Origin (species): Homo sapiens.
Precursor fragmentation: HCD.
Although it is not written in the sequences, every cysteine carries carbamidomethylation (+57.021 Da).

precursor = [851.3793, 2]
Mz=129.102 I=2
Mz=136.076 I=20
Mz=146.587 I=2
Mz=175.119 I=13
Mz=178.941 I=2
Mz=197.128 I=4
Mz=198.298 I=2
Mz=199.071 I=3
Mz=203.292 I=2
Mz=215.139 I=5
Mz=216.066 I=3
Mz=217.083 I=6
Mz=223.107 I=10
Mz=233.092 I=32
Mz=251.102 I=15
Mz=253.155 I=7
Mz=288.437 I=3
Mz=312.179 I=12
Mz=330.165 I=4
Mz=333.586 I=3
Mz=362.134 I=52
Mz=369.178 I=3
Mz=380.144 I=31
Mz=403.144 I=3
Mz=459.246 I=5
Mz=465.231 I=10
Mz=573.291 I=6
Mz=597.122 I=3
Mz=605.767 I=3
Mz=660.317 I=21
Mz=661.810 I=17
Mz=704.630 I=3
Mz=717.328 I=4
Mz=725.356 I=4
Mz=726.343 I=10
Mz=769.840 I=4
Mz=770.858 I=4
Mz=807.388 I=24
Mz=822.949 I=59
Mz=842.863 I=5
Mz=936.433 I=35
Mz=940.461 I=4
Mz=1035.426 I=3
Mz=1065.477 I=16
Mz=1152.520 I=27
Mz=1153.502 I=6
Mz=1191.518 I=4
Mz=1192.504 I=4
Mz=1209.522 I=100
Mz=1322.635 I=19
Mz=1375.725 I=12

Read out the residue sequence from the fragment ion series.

Precursor record: m/z 851.3793 | charge 2+ | neutral mass 1700.744 Da.

In the y series, reading runs from the C-terminus and begins at water plus a proton (19.018):
y1 175.119: +156.101 = R
y2 312.179: +137.060 = H
y3 459.246: +147.067 = F
y4 573.291: +114.045 = N
y5 660.317: +87.026 = S
y6 807.388: +147.071 = F
y7 936.433: +129.045 = E
y8 1065.477: +129.044 = E
y9 1152.520: +87.043 = S
y10 1209.522: +57.002 = G
Mass difference, last y ion to MH+: 492.23 = unidentified residues

b series from the N-terminal end, starting value H+ (1.007):
b2 251.102: +250.095 = possibly S + Y (order not shown)
b3 380.144: +129.042 = E

b 380.144 plus y 1209.522 differs from the neutral mass plus two protons by 113.09 = L/I

These singly charged ions give only part of the sequence: [gap 250.095]ELGSEEFSNFHR. L = Leu or Ile.

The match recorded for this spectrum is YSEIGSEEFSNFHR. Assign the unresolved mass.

YS weighs 250.095, for the gap of 250.095.
The whole peptide comes to 1700.743 Da, against 1700.744 measured.

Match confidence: 0.99
Fragment assignments: immonium Y (136.076), y_1 (175.119), int(SE-H2O) (199.071), int(SE) (217.083), a_2 (223.107), b_2-H2O (233.092), b_2 (251.102), y_2 (312.179), int(SEI) (330.165), b_3-H2O (362.134), b_3 (380.144), int(GSEE) (403.144), y_3 (459.246), y_4 (573.291), y_5 (660.317), y_11++ (661.810), y_12-H2O++ (717.328), y_12++ (726.343), y_13++ (769.840), y_6 (807.388), precursor-NH3++ (842.863), y_7 (936.433), y_8 (1065.477), y_9 (1152.520), y_10-H2O (1191.518), y_10-NH3 (1192.504), y_10 (1209.522), y_11 (1322.635)